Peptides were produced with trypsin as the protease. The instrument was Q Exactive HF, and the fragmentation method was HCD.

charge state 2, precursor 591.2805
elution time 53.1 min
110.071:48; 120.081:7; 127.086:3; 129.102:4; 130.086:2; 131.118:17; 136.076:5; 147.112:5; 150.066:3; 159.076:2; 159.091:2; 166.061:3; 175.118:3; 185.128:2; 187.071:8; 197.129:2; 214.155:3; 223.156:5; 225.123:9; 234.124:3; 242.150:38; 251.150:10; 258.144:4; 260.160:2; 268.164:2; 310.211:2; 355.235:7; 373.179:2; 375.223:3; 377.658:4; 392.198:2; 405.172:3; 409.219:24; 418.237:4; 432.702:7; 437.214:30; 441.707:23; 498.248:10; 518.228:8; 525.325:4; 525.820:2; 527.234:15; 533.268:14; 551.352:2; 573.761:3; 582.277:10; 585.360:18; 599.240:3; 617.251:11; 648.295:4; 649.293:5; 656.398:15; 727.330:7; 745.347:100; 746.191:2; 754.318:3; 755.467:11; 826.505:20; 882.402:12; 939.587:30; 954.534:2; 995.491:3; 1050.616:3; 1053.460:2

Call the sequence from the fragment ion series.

For the precursor at m/z 591.2805 in charge state 2+, the neutral mass is 1180.546 Da.

y series, read from the C-terminus, beginning at water plus a proton (19.018):
y1 147.112: +128.094 = K
y3 418.237: +271.125 = a mass that would fit D + R
y4 533.268: +115.031 = D
y5 648.295: +115.027 = D
y6 745.347: +97.052 = P
y7 882.402: +137.055 = H
y8 995.491: +113.089 = L/I
From: last y ion; to: whole peptide (MH+); difference: 186.06 = a mass that would fit W, or A + D, or E + G

b ions in order from the N-terminus, measured from a proton (1.007):
b ion 187.071: +186.064 = a mass that would fit W, or A + D, or E + G
b ion 437.214: +250.143 = a mass that would fit H + L/I
b ion 649.293: +212.079 = a mass that would fit D + P

What the steps support is <gap 186.064>LHPDD<gap 271.125>K; they leave the rest open. Read L as L or I.

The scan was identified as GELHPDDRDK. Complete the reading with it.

186.064 Da is GE, whose residues add up to 186.064.
271.125 Da is RD, whose residues add up to 271.128.
Peptide mass: 1180.547 Da (calculated).

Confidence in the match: firm
Annotation:
147.112 y1+
418.237 y3+
533.268 y4+
648.295 y5+
745.347 y6+
373.179 y6++
882.402 y7+
441.707 y7++
995.491 y8+
498.248 y8++
187.071 b2+
437.214 b4+
649.293 b6+
518.228 b9++
129.102 y1-H2O+
130.086 y1-NH3+
727.330 y6-H2O+
432.702 y7-H2O++
159.076 a2+
409.219 a4+
582.277 prec-H2O++
223.156 int LH-CO
251.150 int LH
599.240 int PDDRD
110.071 immonium H